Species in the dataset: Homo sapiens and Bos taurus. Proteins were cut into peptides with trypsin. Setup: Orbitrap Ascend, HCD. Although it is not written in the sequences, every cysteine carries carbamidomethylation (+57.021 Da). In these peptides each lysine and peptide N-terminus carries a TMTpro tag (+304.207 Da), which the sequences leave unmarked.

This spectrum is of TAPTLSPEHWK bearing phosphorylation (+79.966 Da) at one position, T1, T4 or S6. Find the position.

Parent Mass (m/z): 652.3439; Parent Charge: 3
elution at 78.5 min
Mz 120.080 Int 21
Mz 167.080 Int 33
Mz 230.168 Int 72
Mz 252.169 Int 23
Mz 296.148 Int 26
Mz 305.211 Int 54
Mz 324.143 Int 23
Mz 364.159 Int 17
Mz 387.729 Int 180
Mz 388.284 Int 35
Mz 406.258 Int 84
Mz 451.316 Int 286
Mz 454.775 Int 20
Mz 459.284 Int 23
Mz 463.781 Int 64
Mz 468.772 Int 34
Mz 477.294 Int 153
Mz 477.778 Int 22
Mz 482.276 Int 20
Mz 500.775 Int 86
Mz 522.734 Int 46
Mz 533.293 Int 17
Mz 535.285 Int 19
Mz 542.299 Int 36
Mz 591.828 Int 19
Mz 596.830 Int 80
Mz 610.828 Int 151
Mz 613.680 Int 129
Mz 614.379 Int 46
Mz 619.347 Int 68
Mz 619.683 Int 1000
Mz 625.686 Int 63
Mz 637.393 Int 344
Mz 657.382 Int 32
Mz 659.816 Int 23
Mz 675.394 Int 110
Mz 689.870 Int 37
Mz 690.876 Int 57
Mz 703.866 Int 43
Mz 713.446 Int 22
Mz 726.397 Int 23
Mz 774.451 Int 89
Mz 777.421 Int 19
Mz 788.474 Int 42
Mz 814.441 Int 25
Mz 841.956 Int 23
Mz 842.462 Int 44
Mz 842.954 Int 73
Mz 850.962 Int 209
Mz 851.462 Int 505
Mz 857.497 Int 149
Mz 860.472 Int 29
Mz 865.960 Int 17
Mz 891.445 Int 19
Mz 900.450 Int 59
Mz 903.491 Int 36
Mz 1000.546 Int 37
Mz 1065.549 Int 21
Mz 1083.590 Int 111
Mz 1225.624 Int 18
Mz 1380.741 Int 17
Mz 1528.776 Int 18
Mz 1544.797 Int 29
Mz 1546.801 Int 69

S6 bears the modification, and the peptide is TAPTLS[Phospho]PEHWK. The site that agrees with b4 at 675.394 and b5 at 788.474 is S6 and not T4. It is S6, and not T1, that fits b1 at 406.258, b2 at 477.294 and b4 at 675.394.

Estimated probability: 99%
Fragment assignments:
296.148	internal HW-CO
305.211	whole tag
324.143	internal HW
364.159	internal PEH
387.729	y3²⁺
406.258	b1
451.316	y1
459.284	b2-H2O
477.294	b2
500.775	y5²⁺
535.285	y6-H3PO4²⁺
591.828	y7-H3PO4²⁺
610.828	b9-H3PO4²⁺
619.683	prec-H3PO4³⁺
637.393	y2
657.382	b4-H2O
659.816	b9²⁺
675.394	b4
690.876	y9-H3PO4²⁺
703.866	b10-H3PO4²⁺
726.397	y10-H3PO4²⁺
774.451	y3
788.474	b5
857.497	b6-H3PO4
903.491	y4
1000.546	y5
1083.590	b8-H3PO4
1380.741	y9-H3PO4